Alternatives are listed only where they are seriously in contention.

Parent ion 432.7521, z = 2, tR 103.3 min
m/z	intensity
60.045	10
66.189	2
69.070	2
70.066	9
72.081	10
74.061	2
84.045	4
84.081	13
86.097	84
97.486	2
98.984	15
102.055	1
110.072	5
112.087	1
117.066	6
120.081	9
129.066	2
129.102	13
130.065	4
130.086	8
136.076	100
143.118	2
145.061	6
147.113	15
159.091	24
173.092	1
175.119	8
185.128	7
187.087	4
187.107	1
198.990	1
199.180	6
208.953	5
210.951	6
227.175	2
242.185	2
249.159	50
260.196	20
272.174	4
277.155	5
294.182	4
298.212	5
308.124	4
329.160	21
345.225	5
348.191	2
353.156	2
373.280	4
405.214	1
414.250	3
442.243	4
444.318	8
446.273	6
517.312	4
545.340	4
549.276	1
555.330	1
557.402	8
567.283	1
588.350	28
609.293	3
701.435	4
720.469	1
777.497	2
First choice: YIAAWLK (very high, 99%)
Modified residues: none; Chemical formula: C44H65N9O9; Calculated monoisotopic mass: 863.4905 Da; Error: -1.0 ppm; Intensity explained: 69%; Precursor neutral mass: 863.490 Da; Order taken from the database: none
Ion assignments: 84.08: imm(K-NH3) | 86.10: imm(L/I) | 129.10: y1-H2O+ | 130.09: y1-NH3+ | 136.08: imm(Y) | 147.11: y1+ | 159.09: imm(W) | 185.13: internal IA | 242.19: y2-H2O+ | 249.16: a2+ | 260.20: y2+ | 277.16: b2+ | 329.16: internal AAW | 348.19: b3+ | 442.24: internal IAAW | 446.27: y3+ | 517.31: y4+ | 588.35: y5+ | 701.44: y6+

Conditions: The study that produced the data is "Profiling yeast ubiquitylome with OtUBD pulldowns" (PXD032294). Biological source: Saccharomyces cerevisiae. The sample: material: whole cell lysate, affinity pulldown eluate; medium: YPD; time: mid-exponential phase. Protein digestion was performed with trypsin. Acquisition was done on Q Exactive.